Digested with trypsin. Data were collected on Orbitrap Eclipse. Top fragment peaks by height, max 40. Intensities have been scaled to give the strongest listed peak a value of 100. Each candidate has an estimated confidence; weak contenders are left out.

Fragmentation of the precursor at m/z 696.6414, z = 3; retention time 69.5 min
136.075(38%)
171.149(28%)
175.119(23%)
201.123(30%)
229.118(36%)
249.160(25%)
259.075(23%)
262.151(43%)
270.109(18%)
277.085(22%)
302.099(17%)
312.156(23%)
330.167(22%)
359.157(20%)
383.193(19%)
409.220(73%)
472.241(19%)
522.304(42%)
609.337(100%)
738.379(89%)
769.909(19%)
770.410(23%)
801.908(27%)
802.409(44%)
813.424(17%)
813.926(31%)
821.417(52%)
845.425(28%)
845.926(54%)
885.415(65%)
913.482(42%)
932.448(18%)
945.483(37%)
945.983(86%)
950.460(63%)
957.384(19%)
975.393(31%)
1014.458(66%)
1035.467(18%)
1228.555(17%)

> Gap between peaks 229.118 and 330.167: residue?
Delta = 101.049; match: threonine (T) (residue mass 101.048).

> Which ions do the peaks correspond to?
{"y1": 175.119, "a2": 201.123, "b2": 229.118, "internal EM(ox)-H2O": 259.075, "y2": 262.151, "internal EM(ox)": 277.085, "internal DGE": 302.099, "b3-H2O": 312.156, "b3": 330.167, "internal DTAA": 359.157, "b4-H2O": 383.193, "y3": 409.220, "b5": 472.241, "y4": 522.304, "y5": 609.337, "y6": 738.379, "y7-CH4SO": 821.417, "y7": 885.415, "y8-CH4SO": 950.460, "b10-H2O": 957.384, "b10": 975.393, "y8": 1014.458, "y10": 1228.555}

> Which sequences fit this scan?
LDTAASDGEDVEM(ox)ESLFSR (prob. 99%)